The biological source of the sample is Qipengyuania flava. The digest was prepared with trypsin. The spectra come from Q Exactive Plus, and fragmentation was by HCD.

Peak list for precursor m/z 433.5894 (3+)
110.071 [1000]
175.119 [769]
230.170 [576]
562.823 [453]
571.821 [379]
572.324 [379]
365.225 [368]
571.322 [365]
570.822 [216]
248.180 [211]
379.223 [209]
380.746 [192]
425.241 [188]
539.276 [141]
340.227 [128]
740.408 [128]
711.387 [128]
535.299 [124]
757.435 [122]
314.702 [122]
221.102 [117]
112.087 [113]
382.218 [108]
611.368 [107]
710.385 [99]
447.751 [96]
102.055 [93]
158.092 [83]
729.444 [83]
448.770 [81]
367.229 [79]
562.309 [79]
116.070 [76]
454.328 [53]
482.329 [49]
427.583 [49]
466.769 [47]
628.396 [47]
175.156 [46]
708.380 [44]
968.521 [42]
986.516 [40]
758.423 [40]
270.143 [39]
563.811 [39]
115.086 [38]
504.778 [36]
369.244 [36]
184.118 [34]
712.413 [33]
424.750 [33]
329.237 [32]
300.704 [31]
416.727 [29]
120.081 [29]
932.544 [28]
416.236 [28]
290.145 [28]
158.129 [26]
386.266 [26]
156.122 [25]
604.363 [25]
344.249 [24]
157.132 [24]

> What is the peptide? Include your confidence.
(tmt)-HGDK(tmt)LDR (95%)

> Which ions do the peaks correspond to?
y1 175.12
y2 290.15
y4^2+ 380.75
y6 932.54
y6^2+ 466.77
b1 367.23
b1^2+ 184.12
b3 539.28
b3^2+ 270.14
b4^2+ 448.77
b6^2+ 562.82
y1-NH3 158.09
precursor-H2O^3+ 427.58
H immonium 110.07
R-NH3 immonium 112.09
whole tag 230.17

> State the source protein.
DNA-directed DNA polymerase (EKJ_05040, A0A3T1CFB4), residues 303 to 309 (not unique: other genes encoding it, 1).

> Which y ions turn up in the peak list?
y1, y2, y4 and y6.